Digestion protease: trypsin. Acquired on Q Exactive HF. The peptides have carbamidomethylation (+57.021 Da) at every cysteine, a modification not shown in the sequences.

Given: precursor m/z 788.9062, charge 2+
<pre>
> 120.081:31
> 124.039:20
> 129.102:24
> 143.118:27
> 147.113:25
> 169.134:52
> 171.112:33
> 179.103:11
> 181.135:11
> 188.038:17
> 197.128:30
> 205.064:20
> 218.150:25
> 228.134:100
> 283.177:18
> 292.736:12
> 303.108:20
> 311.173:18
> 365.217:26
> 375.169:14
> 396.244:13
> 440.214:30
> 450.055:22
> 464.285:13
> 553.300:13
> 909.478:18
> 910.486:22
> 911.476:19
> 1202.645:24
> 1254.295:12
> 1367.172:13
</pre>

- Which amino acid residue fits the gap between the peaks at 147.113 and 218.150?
  The match is alanine (A): gap 71.037, residue mass 71.037.

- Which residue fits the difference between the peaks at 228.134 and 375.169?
  Measured gap 147.035 versus residue mass 147.035: a match to methionine (M) with oxidation.

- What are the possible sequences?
  GLGM(+15.99)PVNEIADVFAK
Reliability: 0.99

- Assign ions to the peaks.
  * 120.081 = F immonium
* 129.102 = y1-18
* 143.118 = a2
* 147.113 = y1
* 169.134 = internal PV-28
* 171.112 = b2
* 197.128 = internal PV
* 205.064 = internal GM(+15.99)
* 218.150 = y2
* 228.134 = b3
* 311.173 = b4-64
* 365.217 = y3
* 375.169 = b4
* 440.214 = internal PVNE
* 464.285 = y4
* 553.300 = y10^2
* 1202.645 = y11

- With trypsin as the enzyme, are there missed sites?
  None.